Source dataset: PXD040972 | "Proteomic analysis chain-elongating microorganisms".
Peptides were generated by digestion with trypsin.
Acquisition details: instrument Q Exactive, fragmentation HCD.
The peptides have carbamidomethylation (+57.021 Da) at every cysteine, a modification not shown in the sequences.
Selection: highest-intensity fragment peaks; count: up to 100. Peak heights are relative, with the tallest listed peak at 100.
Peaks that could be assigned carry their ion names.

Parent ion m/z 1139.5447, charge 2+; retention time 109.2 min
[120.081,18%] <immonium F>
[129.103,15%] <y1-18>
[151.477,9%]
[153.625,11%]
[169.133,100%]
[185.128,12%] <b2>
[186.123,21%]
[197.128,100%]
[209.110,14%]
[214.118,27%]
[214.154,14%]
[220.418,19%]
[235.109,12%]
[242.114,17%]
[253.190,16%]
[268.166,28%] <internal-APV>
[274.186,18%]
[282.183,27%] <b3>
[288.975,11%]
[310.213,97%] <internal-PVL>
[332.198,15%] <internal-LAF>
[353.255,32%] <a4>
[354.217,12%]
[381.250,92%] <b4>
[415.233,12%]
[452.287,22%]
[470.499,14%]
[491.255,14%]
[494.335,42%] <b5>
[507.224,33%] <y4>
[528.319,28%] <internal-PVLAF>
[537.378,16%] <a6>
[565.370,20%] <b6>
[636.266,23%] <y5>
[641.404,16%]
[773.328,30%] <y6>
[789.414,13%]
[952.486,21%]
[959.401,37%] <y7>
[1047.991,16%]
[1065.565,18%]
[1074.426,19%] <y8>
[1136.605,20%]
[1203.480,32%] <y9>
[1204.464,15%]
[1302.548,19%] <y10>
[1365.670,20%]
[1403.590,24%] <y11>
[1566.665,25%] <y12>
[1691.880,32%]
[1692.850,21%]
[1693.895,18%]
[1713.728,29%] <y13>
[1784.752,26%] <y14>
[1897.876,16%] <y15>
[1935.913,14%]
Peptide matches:
1. LAPVLAFYTVEDWHEACEK: 99%
Chemical formula: C105H152N24O31S
Monoisotopic mass: 2277.0776 Da
Precursor mass error: -1.2 ppm
Intensity explained: 52%
Bonds covered: 14 of 18
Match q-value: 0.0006
Order taken from the database: L1-A2, A16-K19